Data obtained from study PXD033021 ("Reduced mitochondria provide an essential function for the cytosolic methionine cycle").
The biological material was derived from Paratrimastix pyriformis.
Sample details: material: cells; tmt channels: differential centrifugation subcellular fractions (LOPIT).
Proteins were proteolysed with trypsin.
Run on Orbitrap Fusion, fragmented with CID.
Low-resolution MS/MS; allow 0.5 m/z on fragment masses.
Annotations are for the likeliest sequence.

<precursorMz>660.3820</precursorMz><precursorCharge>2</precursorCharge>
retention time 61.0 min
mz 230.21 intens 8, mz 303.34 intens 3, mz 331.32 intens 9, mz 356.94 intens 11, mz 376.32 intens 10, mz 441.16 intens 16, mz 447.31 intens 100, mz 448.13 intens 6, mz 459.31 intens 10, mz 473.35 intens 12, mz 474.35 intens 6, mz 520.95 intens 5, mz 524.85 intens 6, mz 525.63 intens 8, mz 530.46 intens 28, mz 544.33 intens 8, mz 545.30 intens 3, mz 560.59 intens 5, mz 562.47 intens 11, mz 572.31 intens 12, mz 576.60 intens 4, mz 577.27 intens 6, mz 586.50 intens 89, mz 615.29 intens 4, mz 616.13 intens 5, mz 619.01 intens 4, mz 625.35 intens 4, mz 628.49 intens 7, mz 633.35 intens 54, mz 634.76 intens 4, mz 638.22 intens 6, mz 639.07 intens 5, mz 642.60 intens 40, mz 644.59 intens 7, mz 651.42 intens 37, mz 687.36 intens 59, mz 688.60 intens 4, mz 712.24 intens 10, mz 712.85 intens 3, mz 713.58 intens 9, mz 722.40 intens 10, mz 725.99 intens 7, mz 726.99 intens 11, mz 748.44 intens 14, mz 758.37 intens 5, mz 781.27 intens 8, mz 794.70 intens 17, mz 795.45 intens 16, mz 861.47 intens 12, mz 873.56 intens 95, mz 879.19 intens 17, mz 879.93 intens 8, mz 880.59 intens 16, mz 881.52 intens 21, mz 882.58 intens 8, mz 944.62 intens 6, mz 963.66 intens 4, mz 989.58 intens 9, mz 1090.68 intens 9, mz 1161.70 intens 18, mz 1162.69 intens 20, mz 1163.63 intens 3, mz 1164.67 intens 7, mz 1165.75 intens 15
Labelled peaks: y1 at 376.32, y2 at 447.31, y3 at 562.47, y4 at 633.35, y5 at 748.44, y6 at 861.47, y7 at 989.58, b1 at 331.32, b2 at 459.31, b3 at 572.31, b4 at 687.36, b5 at 758.37, b6 at 873.56, b7 at 944.62, y4-18 at 615.29, b2-18 at 441.16, a1 at 303.34, a3 or y3-18 at 544.33, p-18^2+ at 651.42, y2 13C at 448.13
Top candidate: [TMT6plex]-TQLDADAK[TMT6plex] 0.99
PTMs: a TMT 6/10/11-plex tag on the N-terminus and a TMT 6/10/11-plex tag on K8
Formula: C51[13C]8H100N12[15N]2O19
Calculated mass: 1318.7498 Da
Error: -0.3 ppm
Matched intensity: 48%
Cleavages seen: 7 of 7
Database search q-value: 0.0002
Source protein: ALG3 protein (PAPYR_10632, A0ABQ8U8D8)
Species: Paratrimastix pyriformis
Neutral mass: 1318.749 Da